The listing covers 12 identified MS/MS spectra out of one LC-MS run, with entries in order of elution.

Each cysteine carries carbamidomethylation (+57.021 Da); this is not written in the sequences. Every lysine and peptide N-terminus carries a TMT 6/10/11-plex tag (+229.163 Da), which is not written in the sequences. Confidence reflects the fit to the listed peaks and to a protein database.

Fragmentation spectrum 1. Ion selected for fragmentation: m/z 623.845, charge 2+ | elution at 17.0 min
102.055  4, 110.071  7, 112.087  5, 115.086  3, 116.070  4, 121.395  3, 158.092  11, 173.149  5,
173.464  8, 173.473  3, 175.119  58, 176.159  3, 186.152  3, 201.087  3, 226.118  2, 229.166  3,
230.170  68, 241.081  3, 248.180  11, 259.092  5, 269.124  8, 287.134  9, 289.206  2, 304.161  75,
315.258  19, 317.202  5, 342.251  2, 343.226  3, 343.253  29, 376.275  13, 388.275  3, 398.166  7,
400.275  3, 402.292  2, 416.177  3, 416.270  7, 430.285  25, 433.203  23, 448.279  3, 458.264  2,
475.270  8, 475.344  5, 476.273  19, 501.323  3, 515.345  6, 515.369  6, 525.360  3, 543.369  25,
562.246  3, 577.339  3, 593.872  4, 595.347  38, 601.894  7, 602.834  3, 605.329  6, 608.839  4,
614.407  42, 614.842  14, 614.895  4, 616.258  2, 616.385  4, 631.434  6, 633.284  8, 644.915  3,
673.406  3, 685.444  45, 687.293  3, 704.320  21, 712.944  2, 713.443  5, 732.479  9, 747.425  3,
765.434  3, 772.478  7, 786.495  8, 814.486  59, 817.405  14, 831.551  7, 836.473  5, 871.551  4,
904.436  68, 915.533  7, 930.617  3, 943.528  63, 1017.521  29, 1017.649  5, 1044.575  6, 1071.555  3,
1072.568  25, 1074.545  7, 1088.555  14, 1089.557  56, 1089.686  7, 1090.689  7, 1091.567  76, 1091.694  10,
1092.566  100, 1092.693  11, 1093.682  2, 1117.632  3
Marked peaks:
175.119 → y1
304.161 → y2
433.203 → y3
562.246 → y4
633.284 → y5
704.320 → y6
817.405 → y7
904.436 → y8
343.253 → b1
430.285 → b2
543.369 → b3
614.407 → b4
685.444 → b5
814.486 → b6
943.528 → b7
1072.568 → b8
158.092 → y1-NH3
287.134 → y2-NH3
416.177 → y3-NH3
616.258 → y5-NH3
687.293 → y6-NH3
525.360 → b3-H2O
315.258 → a1
402.292 → a2
515.369 → a3
786.495 → a6
915.533 → a7
1044.575 → a8
614.842 → precursor-H2O++
201.087 → internal AE
241.081 → internal EE-H2O
259.092 → internal EE
102.055 → immonium E
112.087 → immonium R-NH3
230.170 → whole tag
Peptide: LSIAAEEER (99%)
Probably co-isolated: SVVTGVVK (2+, m/z 623.91): y1 376.275, b2 416.270, y2 475.344, b4 616.385, y4 631.434, b5 673.406, y5 732.479, b6 772.478, y6 831.551, y7 930.617

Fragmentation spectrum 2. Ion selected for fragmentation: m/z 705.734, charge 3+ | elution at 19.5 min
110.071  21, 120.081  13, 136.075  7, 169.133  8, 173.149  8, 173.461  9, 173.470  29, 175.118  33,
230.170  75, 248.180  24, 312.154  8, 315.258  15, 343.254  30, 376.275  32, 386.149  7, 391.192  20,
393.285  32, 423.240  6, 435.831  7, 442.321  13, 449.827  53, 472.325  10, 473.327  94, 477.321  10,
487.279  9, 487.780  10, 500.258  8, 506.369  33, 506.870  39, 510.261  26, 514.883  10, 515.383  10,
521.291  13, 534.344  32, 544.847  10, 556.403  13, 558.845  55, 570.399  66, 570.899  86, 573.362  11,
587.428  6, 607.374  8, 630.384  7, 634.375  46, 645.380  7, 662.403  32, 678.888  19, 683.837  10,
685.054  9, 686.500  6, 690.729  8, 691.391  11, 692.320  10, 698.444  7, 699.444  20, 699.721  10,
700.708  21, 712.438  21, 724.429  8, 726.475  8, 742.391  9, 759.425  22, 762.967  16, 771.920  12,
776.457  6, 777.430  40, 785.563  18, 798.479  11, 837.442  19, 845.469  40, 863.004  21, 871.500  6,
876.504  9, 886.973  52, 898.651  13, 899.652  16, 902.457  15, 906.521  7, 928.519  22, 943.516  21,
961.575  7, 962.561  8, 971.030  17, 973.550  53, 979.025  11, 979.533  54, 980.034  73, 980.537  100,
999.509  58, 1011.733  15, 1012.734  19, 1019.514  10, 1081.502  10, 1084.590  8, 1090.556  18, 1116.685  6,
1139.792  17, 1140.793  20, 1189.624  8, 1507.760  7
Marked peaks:
175.118 → y1
391.192 → y3
692.320 → y6
902.457 → y8
999.509 → y9
500.258 → y9++
678.888 → y10++
771.920 → y12++
837.442 → y13++
886.973 → y14++
343.254 → b1
442.321 → b2
573.362 → b3
630.384 → b4
759.425 → b5
1116.685 → b6
558.845 → b6++
607.374 → b7++
712.438 → b9++
762.967 → b10++
798.479 → b11++
863.004 → b12++
906.521 → b13++
315.258 → a1
230.170 → whole tag
Peptide: IVMGEKPPITAESER (99%)
Probably co-isolated: KVVIIQPVDQGTK (3+, m/z 704.78): y1 376.275, y2 477.321, y3 534.344, y4 662.403, b2 686.500, y5 777.430, b3 785.563, b4 898.651, y7 973.550, b5 1011.733, b6 1139.792

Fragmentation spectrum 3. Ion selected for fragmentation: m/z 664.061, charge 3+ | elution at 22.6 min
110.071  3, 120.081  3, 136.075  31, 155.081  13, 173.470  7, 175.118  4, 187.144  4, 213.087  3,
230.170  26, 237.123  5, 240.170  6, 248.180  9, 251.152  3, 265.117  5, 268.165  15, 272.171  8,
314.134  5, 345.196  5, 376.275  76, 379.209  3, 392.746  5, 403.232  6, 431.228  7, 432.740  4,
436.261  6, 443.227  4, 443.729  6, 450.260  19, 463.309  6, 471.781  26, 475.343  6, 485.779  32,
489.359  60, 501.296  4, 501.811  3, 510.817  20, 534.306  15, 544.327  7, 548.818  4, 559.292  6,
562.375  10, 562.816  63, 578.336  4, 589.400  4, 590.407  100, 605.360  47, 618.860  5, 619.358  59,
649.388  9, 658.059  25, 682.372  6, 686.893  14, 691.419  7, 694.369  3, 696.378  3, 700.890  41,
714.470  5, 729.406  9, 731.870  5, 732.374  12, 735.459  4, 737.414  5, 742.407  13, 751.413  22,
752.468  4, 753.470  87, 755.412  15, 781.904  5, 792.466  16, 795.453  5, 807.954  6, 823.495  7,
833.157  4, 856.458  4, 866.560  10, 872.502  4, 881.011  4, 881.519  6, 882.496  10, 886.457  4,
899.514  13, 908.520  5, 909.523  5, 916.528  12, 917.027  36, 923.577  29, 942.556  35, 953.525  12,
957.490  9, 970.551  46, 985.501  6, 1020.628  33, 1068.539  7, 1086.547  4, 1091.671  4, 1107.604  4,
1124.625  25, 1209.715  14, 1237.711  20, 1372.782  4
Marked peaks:
376.275 → y1
489.359 → y2
590.407 → y3
753.470 → y4
866.560 → y5
923.577 → y6
1020.628 → y7
510.817 → y7++
1091.671 → y8
823.495 → y13++
345.196 → b1
501.296 → b2
251.152 → b2++
899.514 → b6
450.260 → b6++
970.551 → b7
485.779 → b7++
534.306 → b8++
1124.625 → b9
562.816 → b9++
1237.711 → b10
619.358 → b10++
700.890 → b11++
751.413 → b12++
807.954 → b13++
735.459 → y4-H2O
501.811 → y7-H2O++
682.372 → b4-NH3
795.453 → b5-NH3
953.525 → b7-NH3
1107.604 → b9-NH3
742.407 → b12-H2O++
942.556 → a7
1209.715 → a10
658.059 → precursor-H2O+++
155.081 → internal PG
237.123 → internal YT-CO
265.117 → internal YT
268.165 → internal PGL
431.228 → internal PGLY
136.075 → immonium Y
230.170 → whole tag
Peptide: DRPTISAPGLYTLK (99%)

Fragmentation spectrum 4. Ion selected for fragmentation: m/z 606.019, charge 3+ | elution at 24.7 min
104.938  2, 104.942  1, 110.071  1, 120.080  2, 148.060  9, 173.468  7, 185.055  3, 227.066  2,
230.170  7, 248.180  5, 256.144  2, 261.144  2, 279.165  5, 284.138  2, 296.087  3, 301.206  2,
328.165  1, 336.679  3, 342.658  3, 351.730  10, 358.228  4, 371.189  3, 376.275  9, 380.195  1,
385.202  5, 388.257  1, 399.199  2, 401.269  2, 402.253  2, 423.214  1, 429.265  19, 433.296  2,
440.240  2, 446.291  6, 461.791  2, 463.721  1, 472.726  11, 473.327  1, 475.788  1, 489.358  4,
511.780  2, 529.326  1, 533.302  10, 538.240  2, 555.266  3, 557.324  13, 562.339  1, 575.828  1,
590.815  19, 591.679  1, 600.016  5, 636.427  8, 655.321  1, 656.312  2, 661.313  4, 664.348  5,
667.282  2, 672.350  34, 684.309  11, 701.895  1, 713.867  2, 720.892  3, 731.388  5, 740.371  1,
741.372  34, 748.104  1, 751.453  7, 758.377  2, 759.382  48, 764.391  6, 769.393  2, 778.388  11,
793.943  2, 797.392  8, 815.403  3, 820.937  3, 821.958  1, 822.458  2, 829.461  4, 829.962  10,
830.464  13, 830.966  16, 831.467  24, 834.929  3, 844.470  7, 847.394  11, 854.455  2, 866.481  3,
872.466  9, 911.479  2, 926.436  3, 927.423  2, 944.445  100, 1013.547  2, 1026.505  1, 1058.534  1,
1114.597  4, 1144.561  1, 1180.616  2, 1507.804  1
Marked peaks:
376.275 → y1
489.358 → y2
636.427 → y3
751.453 → y4
866.481 → y5
1013.547 → y6
1114.597 → y7
351.730 → b2++
402.253 → b3++
475.788 → b4++
533.302 → b5++
1180.616 → b6
590.815 → b6++
664.348 → b7++
720.892 → b8++
600.016 → precursor-H2O+++
120.080 → immonium F
230.170 → whole tag
Peptide: KDTFDDFIK (90%)
Probably co-isolated: AGAQDSIPWRDELE (3+, m/z 605.97): y1 148.060, y2 261.144, b2 358.228, b3 429.265, b4 557.324, y5 661.313, b5 672.350, b6 759.382, y6 847.394, b7 872.466, y7 944.445, y9 1144.561

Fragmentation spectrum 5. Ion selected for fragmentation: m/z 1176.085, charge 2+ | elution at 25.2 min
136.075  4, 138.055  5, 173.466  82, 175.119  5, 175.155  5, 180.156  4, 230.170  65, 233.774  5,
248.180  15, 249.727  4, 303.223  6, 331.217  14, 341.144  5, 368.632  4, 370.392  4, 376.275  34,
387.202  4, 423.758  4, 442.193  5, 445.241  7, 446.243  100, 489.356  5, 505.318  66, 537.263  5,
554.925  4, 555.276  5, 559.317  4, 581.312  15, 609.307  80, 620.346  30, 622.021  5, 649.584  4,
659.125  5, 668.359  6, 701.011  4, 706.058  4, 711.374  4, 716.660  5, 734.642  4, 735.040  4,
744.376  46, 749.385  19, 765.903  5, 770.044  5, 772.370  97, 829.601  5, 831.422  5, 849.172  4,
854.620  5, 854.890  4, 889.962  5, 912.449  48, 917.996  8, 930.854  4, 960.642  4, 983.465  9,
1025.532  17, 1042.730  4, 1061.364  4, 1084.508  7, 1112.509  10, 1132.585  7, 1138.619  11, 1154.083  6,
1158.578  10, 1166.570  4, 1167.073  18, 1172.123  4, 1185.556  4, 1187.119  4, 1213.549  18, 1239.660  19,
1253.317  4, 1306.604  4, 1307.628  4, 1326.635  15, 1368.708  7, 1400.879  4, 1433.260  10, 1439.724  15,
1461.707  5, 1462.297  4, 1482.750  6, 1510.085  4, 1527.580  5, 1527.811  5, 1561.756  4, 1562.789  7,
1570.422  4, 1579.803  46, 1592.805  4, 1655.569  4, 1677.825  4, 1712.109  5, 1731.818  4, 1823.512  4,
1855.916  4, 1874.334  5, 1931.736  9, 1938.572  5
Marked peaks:
376.275 → y1
505.318 → y2
620.346 → y3
749.385 → y4
912.449 → y5
1025.532 → y6
1138.619 → y7
1239.660 → y8
1368.708 → y9
1482.750 → y10
1579.803 → y11
331.217 → b1
446.243 → b2
609.307 → b3
772.370 → b4
983.465 → b6
1112.509 → b7
1213.549 → b8
1326.635 → b9
1439.724 → b10
1731.818 → b12
1562.789 → y11-NH3
303.223 → a1
581.312 → a3
744.376 → a4
1084.508 → a7
1185.556 → a8
1167.073 → precursor-H2O++
341.144 → internal PNE
442.193 → internal PNET
555.276 → internal PNETL
668.359 → internal PNETLI
136.075 → immonium Y
230.170 → whole tag
Peptide: TDYYPNETLIYEDEK (99%)

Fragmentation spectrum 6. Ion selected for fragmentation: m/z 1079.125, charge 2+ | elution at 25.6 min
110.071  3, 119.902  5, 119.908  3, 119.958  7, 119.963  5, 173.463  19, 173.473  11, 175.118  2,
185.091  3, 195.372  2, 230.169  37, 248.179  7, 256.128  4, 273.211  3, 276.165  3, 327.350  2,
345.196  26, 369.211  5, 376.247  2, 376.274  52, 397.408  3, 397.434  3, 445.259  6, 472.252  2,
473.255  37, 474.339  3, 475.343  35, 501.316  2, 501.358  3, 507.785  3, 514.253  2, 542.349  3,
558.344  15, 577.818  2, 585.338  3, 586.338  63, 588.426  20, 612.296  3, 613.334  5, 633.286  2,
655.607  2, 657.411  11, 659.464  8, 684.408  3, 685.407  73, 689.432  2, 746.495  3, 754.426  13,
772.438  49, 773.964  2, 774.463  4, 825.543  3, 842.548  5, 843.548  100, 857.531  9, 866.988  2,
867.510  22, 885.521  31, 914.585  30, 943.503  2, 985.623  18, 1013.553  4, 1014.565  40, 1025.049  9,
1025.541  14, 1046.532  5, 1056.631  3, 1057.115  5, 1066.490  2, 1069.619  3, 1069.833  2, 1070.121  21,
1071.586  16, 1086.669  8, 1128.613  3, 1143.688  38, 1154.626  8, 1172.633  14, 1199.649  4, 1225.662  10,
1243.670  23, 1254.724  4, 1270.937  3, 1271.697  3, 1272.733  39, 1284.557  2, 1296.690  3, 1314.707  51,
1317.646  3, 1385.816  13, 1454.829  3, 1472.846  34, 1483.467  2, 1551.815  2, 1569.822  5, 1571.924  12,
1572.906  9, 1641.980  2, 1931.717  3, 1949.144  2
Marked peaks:
376.274 → y1
475.343 → y2
588.426 → y3
659.464 → y4
746.495 → y5
843.548 → y6
914.585 → y7
985.623 → y8
1086.669 → y9
1143.688 → y10
1272.733 → y11
1385.816 → y12
1472.846 → y13
1571.924 → y14
345.196 → b1
473.255 → b2
586.338 → b3
685.407 → b4
772.438 → b5
885.521 → b6
1014.565 → b7
1071.586 → b8
1172.633 → b9
1243.670 → b10
1314.707 → b11
1569.822 → b14
825.543 → y6-H2O
1254.724 → y11-H2O
684.408 → y12-H2O++
1454.829 → y13-H2O
754.426 → b5-H2O
867.510 → b6-H2O
1154.626 → b9-H2O
1225.662 → b10-H2O
1296.690 → b11-H2O
1551.815 → b14-H2O
445.259 → a2
558.344 → a3
657.411 → a4
857.531 → a6
1070.121 → precursor-H2O++
185.091 → internal PS
256.128 → internal APS
369.211 → internal PSAI
230.169 → whole tag
Peptide: DQLVSIEGTAAPSAIVK (99%)

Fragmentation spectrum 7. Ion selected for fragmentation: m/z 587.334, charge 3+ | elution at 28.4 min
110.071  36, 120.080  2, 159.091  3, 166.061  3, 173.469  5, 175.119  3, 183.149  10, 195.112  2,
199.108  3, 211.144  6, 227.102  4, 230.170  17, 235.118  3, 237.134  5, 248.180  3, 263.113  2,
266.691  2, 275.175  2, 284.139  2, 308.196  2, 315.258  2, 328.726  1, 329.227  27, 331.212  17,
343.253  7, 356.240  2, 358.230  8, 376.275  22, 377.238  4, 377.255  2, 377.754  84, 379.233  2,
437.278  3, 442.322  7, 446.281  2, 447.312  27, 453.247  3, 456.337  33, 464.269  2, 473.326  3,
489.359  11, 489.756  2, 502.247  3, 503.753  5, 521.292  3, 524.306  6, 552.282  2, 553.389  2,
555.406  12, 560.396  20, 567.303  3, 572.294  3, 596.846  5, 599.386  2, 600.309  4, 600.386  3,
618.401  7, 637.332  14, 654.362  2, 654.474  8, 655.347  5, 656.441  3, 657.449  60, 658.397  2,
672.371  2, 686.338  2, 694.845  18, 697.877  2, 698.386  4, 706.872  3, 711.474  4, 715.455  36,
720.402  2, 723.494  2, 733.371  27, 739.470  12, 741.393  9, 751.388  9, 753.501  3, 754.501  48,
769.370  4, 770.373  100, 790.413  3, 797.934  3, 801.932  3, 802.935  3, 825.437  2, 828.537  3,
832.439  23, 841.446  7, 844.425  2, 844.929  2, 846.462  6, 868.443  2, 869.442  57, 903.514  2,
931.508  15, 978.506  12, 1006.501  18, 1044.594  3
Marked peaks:
376.275 → y1
447.312 → y2
560.396 → y3
657.449 → y4
329.227 → y4++
754.501 → y5
377.754 → y5++
446.281 → y6++
377.238 → b1
524.306 → b2
655.347 → b3
770.373 → b4
869.442 → b5
1006.501 → b6
503.753 → b6++
552.282 → b7++
637.332 → b3-H2O
841.446 → a5
978.506 → a6
183.149 → internal PL-CO
195.112 → internal PP
211.144 → internal PL
235.118 → internal HP
237.134 → internal VH
308.196 → internal PPL
379.233 → internal PPLA
110.071 → immonium H
120.080 → immonium F
230.170 → whole tag
Peptide: FFMDVHPPLAK (99%)

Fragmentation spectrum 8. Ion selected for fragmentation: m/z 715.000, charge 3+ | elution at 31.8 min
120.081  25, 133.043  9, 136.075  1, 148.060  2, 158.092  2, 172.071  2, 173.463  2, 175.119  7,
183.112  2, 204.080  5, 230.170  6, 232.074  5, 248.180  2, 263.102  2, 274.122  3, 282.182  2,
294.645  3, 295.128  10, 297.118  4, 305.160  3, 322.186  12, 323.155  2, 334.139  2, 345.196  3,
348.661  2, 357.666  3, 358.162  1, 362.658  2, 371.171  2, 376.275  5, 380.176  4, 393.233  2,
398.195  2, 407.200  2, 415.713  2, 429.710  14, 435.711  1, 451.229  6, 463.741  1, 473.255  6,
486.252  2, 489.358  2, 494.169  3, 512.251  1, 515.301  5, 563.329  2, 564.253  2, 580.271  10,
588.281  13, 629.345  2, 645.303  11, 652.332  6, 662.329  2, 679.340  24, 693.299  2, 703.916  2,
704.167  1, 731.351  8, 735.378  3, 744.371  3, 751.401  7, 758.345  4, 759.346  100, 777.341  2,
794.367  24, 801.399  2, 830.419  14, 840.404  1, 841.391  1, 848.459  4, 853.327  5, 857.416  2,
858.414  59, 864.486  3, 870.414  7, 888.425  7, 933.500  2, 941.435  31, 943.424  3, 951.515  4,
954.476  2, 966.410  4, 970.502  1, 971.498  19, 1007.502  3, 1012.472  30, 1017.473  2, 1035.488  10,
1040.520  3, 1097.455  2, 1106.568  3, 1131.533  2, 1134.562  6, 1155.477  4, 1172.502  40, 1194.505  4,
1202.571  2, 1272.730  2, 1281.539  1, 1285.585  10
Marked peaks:
175.119 → y1
322.186 → y2
451.229 → y3
580.271 → y4
679.340 → y5
794.367 → y6
941.435 → y7
1012.472 → y8
1172.502 → y9
1285.585 → y10
345.196 → b1
473.255 → b2
588.281 → b3
645.303 → b4
759.346 → b5
858.414 → b6
971.498 → b7
1131.533 → b8
1202.571 → b9
158.092 → y1-NH3
305.160 → y2-NH3
777.341 → y6-NH3
1155.477 → y9-NH3
840.404 → b6-H2O
841.391 → b6-NH3
954.476 → b7-NH3
731.351 → a5
830.419 → a6
172.071 → internal GN
204.080 → internal CA-CO
232.074 → internal CA
263.102 → internal FD
274.122 → internal LC
334.139 → internal AFD
358.162 → internal VEE
494.169 → internal CAFD
120.081 → immonium F
133.043 → immonium C(cam)
230.170 → whole tag
Peptide: DQDGNVLCAFDVEEFR (99%)

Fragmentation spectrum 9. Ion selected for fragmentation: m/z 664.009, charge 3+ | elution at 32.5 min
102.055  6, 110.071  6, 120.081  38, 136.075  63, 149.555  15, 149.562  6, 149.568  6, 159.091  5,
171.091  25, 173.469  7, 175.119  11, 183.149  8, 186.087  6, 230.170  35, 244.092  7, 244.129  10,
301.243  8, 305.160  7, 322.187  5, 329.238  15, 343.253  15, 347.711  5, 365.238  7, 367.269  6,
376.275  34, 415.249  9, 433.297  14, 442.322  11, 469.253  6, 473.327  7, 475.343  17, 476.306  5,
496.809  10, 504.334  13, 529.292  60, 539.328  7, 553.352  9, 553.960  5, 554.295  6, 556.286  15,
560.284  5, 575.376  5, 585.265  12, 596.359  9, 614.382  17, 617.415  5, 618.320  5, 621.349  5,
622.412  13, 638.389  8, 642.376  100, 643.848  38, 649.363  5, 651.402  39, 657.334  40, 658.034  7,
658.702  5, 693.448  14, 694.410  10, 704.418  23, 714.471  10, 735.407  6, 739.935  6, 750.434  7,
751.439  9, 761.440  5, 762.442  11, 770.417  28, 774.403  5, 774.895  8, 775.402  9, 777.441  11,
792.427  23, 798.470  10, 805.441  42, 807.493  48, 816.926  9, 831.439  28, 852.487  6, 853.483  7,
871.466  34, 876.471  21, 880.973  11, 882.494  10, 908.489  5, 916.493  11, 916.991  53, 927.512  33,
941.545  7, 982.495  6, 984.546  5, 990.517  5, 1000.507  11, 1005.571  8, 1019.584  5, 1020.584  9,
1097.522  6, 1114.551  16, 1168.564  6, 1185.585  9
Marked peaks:
175.119 → y1
322.187 → y2
469.253 → y3
556.286 → y4
657.334 → y5
770.417 → y6
871.466 → y7
1000.507 → y8
1114.551 → y9
1185.585 → y10
415.249 → b2
529.292 → b3
642.376 → b4
805.441 → b5
876.471 → b6
990.517 → b7
305.160 → y2-NH3
982.495 → y8-H2O
1097.522 → y9-NH3
1168.564 → y10-NH3
614.382 → a4
777.441 → a5
102.055 → immonium E
120.081 → immonium F
136.075 → immonium Y
230.170 → whole tag
Peptide: NANLYANETLTSFFR (99%)

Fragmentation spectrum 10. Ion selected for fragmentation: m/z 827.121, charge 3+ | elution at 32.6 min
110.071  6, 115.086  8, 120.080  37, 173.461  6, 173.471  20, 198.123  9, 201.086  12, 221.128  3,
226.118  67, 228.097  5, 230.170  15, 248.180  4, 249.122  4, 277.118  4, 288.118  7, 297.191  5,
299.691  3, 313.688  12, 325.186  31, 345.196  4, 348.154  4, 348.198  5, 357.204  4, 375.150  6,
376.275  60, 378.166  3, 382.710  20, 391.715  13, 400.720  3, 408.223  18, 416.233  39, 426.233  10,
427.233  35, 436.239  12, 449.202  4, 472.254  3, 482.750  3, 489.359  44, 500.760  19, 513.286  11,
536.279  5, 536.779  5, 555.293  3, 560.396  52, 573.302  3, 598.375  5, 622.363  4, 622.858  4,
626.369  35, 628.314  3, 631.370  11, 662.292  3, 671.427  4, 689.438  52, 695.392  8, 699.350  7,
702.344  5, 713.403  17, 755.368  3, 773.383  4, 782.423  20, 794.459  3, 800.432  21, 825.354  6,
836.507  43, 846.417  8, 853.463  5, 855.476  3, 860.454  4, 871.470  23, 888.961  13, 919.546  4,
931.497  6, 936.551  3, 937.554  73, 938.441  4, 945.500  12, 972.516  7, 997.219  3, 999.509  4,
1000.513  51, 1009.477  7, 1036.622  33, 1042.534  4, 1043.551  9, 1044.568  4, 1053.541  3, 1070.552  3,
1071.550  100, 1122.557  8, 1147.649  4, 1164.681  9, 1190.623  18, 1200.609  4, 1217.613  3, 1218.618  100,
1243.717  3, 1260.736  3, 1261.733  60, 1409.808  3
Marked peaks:
376.275 → y1
489.359 → y2
560.396 → y3
689.438 → y4
836.507 → y5
937.554 → y6
1036.622 → y7
1164.681 → y8
1261.733 → y9
631.370 → y9++
416.233 → b2
513.286 → b3
626.369 → b4
713.403 → b5
800.432 → b6
871.470 → b7
1000.513 → b8
1071.550 → b9
1218.618 → b10
671.427 → y4-H2O
919.546 → y6-H2O
1147.649 → y8-NH3
1243.717 → y9-H2O
622.363 → y9-H2O++
622.858 → y9-NH3++
695.392 → b5-H2O
782.423 → b6-H2O
853.463 → b7-H2O
1053.541 → b9-H2O
1200.609 → b10-H2O
598.375 → a4
972.516 → a8
1043.551 → a9
1190.623 → a10
198.123 → internal PQ-CO
201.086 → internal AE
221.128 → internal TF-CO
226.118 → internal PQ
249.122 → internal TF
277.118 → internal FE
288.118 → internal SAE
325.186 → internal PQV
348.154 → internal EAF
375.150 → internal SSAE
378.166 → internal TFE
426.233 → internal PQVT
449.202 → internal TFEA
472.254 → internal FPQV
573.302 → internal PQVTF
702.344 → internal PQVTFE
120.080 → immonium F
230.170 → whole tag
Peptide: ADPISSAEAFPQVTFEAIK (99%)

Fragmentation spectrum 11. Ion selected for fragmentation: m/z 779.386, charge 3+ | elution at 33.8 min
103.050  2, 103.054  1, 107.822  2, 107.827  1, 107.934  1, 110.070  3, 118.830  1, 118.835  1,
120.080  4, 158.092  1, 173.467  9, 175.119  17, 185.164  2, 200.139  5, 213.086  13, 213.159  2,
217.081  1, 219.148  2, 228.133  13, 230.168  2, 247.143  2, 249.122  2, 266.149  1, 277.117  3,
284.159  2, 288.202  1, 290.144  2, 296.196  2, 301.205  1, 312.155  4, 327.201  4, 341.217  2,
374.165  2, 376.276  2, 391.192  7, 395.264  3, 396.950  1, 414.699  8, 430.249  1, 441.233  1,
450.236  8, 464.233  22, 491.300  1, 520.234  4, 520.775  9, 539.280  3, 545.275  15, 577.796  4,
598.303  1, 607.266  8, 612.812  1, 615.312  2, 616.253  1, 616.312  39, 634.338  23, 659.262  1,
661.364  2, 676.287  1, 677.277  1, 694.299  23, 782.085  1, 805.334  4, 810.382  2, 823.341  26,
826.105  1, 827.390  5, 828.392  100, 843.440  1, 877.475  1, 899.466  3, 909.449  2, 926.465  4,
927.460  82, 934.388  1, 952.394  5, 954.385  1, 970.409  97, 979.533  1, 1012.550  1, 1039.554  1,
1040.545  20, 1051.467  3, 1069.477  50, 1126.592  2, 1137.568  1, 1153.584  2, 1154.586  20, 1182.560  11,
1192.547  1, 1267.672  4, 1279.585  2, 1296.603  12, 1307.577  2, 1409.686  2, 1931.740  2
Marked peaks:
175.119 → y1
290.144 → y2
391.192 → y3
520.234 → y4
607.266 → y5
694.299 → y6
823.341 → y7
970.409 → y8
1069.477 → y9
1182.560 → y10
1296.603 → y11
1409.686 → y12
301.205 → b1
430.249 → b2
545.275 → b3
616.312 → b4
828.392 → b6
927.460 → b7
1040.545 → b8
1154.586 → b9
1267.672 → b10
158.092 → y1-NH3
374.165 → y3-NH3
676.287 → y6-H2O
677.277 → y6-NH3
805.334 → y7-H2O
952.394 → y8-H2O
1051.467 → y9-H2O
1279.585 → y11-NH3
598.303 → b4-H2O
810.382 → b6-H2O
909.449 → b7-H2O
1137.568 → b9-NH3
899.466 → a7
1012.550 → a8
1126.592 → a9
185.164 → internal VL-CO
200.139 → internal LN-CO
213.086 → internal PD
213.159 → internal VL
217.081 → internal ES
219.148 → internal VF-CO
228.133 → internal LN
247.143 → internal VF
249.122 → internal FE-CO
277.117 → internal FE
312.155 → internal PDV
327.201 → internal VLN
341.217 → internal LNL
539.280 → internal PDVLN
120.080 → immonium F
230.168 → whole tag
Peptide: AEDAPDVLNLVFESSETDR (99%)

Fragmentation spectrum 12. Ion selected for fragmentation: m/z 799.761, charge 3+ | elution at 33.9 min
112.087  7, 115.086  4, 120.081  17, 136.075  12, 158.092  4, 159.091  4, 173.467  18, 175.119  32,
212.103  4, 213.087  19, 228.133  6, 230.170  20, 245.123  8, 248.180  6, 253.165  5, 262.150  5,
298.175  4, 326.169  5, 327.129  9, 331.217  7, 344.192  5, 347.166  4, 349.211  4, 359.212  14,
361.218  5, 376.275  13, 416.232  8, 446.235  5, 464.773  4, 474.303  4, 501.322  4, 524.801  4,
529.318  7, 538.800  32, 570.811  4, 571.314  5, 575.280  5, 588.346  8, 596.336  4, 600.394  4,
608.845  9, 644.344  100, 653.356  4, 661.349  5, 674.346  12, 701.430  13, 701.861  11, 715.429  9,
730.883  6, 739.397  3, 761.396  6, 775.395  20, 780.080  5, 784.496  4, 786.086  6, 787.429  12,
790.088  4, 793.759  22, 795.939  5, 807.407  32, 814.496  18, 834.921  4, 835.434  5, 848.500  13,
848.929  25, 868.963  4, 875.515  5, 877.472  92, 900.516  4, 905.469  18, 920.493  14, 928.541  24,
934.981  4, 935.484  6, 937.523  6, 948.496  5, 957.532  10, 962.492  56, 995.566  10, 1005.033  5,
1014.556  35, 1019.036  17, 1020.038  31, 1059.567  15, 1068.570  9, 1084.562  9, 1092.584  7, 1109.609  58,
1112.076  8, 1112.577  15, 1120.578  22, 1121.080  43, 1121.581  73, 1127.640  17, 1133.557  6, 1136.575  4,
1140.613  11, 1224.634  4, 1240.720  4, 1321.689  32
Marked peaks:
175.119 → y1
262.150 → y2
361.218 → y3
474.303 → y4
588.346 → y5
701.430 → y6
848.500 → y7
995.566 → y8
1109.609 → y9
1224.634 → y10
1321.689 → y11
661.349 → y11++
739.397 → y12++
795.939 → y13++
877.472 → y14++
934.981 → y15++
1020.038 → y17++
359.212 → b1
416.232 → b2
529.318 → b3
644.344 → b4
807.407 → b5
920.493 → b6
538.800 → b7++
701.861 → b10++
775.395 → b11++
848.929 → b12++
905.469 → b13++
962.492 → b14++
1019.036 → b15++
1068.570 → b16++
1112.076 → b17++
158.092 → y1-NH3
245.123 → y2-NH3
344.192 → y3-NH3
571.314 → y5-NH3
1092.584 → y9-NH3
730.883 → y12-NH3++
787.429 → y13-NH3++
868.963 → y14-NH3++
1059.567 → b7-NH3
331.217 → a1
501.322 → a3
793.759 → precursor-H2O+++
213.087 → internal PD
228.133 → internal LN
327.129 → internal PDN
112.087 → immonium R-NH3
120.081 → immonium F
136.075 → immonium Y
230.170 → whole tag
935.484 → y15++ iso1
1112.577 → b17++ iso1
Peptide: EGLDYLRPDNFFLNIVSR (99%)

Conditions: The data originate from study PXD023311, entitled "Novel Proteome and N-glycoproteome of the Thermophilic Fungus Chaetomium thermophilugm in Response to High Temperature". In terms of species, the sample is from Thermochaetoides thermophila. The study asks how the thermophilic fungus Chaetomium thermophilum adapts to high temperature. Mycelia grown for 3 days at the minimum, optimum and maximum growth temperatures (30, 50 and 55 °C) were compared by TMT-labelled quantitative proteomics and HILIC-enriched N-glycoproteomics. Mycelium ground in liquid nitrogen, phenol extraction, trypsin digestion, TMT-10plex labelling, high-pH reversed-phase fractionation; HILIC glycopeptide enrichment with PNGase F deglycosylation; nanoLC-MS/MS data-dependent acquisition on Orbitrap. Sample conditions: strain: CGMCC 3.17990; material: mycelium; medium: CCM medium; time: 3 days growth; temperature: 30, 50 and 55 °C mixed in one TMT set; fraction: 3. The protease here was trypsin. Mass spectrometer Q Exactive Plus, fragmentation HCD.